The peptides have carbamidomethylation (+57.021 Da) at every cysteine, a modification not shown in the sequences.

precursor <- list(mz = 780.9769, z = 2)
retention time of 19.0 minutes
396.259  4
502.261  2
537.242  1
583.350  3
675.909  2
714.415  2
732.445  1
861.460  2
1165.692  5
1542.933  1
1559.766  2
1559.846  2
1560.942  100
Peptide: PIGKPQILVLEPTR
Confidence: very likely, 90%
Close rivals: none
Calculated monoisotopic mass: 1559.9399 Da; Bond coverage: 5 of 13; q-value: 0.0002; Organism: Akkermansia muciniphila; Precursor neutral mass: 1559.939 Da; Residues whose order the peaks leave open: G3-K4, P5-L8, V9-L10, E11-R14
Fragment annotation:
- b4, 396.259
- y4, 502.261
- y10++, 583.350
- y12++, 675.909
- y6, 714.415
- y13++, 732.445
- y10, 1165.692
- precursor, 1560.942

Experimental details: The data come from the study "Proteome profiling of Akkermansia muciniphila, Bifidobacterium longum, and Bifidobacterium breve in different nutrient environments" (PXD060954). The origin of the sample is Akkermansia muciniphila ATCC BAA-835. Cell pellets lysed in 8 M urea, reduced, FASP alkylation and trypsin digestion, C18 ZipTip desalting; nanoElute C18 (25 cm Aurora) separation on a timsTOF Pro in positive DDA-PASEF mode; spectral counting (NSAF) quantification. Sample details: strain: ATCC BAA-835; treatment: monoculture; medium: BHI base medium; material: cell pellet; time: 24 h. Digest: trypsin. What were the spectra measured on? timsTOF Pro.